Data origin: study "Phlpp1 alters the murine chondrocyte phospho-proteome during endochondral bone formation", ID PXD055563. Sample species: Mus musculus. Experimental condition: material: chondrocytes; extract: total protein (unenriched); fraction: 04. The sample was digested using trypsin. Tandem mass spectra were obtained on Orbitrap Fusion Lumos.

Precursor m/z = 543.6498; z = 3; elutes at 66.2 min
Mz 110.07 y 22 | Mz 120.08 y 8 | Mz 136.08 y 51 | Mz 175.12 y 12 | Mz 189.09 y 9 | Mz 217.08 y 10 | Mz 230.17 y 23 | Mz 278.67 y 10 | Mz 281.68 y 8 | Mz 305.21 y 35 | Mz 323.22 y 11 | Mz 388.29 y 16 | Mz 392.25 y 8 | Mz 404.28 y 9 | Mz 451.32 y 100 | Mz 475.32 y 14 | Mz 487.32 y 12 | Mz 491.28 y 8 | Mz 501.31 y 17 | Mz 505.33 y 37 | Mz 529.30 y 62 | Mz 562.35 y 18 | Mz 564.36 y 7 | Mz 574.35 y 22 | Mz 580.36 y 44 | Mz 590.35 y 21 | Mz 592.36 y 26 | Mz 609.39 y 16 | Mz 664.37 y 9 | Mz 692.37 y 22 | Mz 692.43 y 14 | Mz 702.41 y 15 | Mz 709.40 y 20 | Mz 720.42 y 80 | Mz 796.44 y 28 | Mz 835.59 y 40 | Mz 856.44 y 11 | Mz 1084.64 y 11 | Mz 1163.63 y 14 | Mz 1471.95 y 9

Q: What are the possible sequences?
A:
1. [TMTpro]-LSSQLSEEK[TMTpro], 0.98

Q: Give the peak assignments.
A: 451.32: y1+, 720.42: b4+, 580.36: y2+, 505.33: b2+, 305.21: whole tag, 796.44: y4+, 592.36: b3+, 574.35: b3-H2O+, 709.40: y3+, 562.35: y2-H2O+, 702.41: b4-H2O+, 692.43: a4+, 487.32: b2-H2O+, 217.08: int(SE), 189.09: int(SE-CO), 281.68: y2-H2O++, 564.36: a3+

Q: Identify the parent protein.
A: Protein LYRIC (Mtdh, Q80WJ7), residues 292 to 300.